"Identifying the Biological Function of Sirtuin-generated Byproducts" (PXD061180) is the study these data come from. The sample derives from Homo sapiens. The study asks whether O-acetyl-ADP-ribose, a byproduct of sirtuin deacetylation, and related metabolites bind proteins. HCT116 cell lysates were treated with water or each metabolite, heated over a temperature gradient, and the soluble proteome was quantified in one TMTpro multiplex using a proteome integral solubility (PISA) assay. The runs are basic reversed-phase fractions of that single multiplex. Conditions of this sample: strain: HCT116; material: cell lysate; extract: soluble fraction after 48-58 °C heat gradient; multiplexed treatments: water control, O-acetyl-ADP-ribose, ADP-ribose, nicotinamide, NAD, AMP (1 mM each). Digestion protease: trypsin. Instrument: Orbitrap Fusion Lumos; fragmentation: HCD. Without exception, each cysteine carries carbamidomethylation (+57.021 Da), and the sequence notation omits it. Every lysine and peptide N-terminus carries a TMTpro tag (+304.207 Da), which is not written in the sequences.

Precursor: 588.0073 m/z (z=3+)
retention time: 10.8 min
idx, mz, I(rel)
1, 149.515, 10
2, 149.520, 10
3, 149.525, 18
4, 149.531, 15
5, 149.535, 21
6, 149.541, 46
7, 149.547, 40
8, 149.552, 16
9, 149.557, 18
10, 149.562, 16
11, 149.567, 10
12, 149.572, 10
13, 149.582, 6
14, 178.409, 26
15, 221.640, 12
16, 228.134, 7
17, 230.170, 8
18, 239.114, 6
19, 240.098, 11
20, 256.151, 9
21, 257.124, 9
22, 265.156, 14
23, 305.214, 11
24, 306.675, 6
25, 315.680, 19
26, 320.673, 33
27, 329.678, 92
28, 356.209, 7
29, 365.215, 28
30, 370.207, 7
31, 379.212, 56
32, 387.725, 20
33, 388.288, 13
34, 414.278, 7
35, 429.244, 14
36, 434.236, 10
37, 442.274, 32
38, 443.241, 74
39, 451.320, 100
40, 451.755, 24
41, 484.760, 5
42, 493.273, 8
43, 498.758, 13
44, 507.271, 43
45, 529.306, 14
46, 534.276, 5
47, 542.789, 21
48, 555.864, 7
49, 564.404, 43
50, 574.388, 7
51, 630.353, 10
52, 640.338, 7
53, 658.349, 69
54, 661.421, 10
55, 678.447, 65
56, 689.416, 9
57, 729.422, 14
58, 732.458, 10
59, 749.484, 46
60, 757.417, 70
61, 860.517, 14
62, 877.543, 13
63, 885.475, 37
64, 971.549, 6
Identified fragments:
y1: 451.320
b3^2+: 329.678
b5^2+: 443.241
b4: 757.417
b3: 658.349
y3: 678.447
b4^2+: 379.212
y4: 749.484
y2: 564.404
b6^2+: 507.271
b5: 885.475
b3-H2O^2+: 320.673
b1: 442.274
b7^2+: 542.789
y5-NH3: 860.517
b2^2+: 265.156
a4: 729.422
b2: 529.306
b6-NH3^2+: 498.758
y5: 877.543
b1^2+: 221.640
tag ion: 305.214
a3: 630.353
y3-NH3: 661.421
b5-H2O^2+: 434.236
y4-NH3: 732.458
b2-H2O^2+: 256.151
QQ internal: 257.124
b3-H2O: 640.338
b4-H2O^2+: 370.207
a1: 414.278
VQ internal: 228.134
b7-NH3^2+: 534.276
Possible identities:
1) HSEVQQANLK (0.99)
Modifications: only the fixed ones
Molecular formula: C64[13C]14H130N18[15N]4O23
Calculated mass: 1761.0030 Da
Backbone bonds with an ion: 9 of 9
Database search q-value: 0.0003
Protein match: Coatomer subunit beta' (COPB2, P35606)
Position in protein: 319-328
Protein's organism: Homo sapiens
Observed mass: 1761.000 Da